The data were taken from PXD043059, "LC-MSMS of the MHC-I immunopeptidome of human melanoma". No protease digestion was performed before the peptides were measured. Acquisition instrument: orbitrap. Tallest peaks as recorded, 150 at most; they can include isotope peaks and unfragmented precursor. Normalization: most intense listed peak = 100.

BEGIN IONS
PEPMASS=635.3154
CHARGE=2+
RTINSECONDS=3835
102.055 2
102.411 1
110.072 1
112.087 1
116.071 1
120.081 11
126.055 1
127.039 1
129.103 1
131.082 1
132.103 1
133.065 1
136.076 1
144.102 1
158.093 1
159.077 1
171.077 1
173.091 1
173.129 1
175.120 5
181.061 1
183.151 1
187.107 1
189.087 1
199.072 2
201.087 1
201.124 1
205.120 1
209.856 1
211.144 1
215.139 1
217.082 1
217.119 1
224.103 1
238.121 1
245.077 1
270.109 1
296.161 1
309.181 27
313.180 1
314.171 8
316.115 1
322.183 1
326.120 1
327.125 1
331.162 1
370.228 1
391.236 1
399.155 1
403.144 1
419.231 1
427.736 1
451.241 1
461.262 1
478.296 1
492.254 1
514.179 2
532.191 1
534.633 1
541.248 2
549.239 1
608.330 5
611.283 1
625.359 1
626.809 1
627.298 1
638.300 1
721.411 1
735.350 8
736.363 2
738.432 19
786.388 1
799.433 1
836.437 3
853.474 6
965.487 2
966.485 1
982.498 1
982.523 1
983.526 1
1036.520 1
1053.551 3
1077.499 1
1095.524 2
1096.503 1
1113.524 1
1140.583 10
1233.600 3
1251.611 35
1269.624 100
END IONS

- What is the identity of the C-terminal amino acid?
  R, that is, arginine.

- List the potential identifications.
  ESAEDIFFRR
How sure: firm, 99%

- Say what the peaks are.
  {"1269.624": "parent", "120.081": "F immonium", "1140.583": "y9", "853.474": "y6", "175.120": "y1", "608.330": "y4-NH3", "836.437": "y6-NH3", "1053.551": "y8", "1095.524": "b9", "102.055": "a1", "514.179": "b5-H2O", "199.072": "b2-H2O", "965.487": "y7-NH3", "721.411": "y5-NH3", "270.109": "b3-H2O", "461.262": "y3-NH3", "316.115": "internal AED", "112.087": "R-NH3 immonium", "625.359": "y4", "189.087": "a2", "626.809": "parent-NH3++", "1036.520": "y8-NH3", "982.523": "y7", "217.082": "b2", "532.191": "b5", "1077.499": "b9-H2O", "403.144": "internal SAED", "399.155": "b4-H2O", "158.093": "y1-NH3", "983.526": "y7 13C", "966.485": "y7-NH3 13C"}

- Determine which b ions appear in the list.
  b2, b5 and b9.

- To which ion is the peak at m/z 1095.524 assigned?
  What appears at m/z 1095.524 is b9, namely the first 9 residues (ESAEDIFFR), charge 1+.

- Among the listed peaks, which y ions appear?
  y1, y4, y6, y7, y8 and y9.

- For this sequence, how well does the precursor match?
  Referenced to the computed m/z of 635.3148, the error is +1.0 ppm.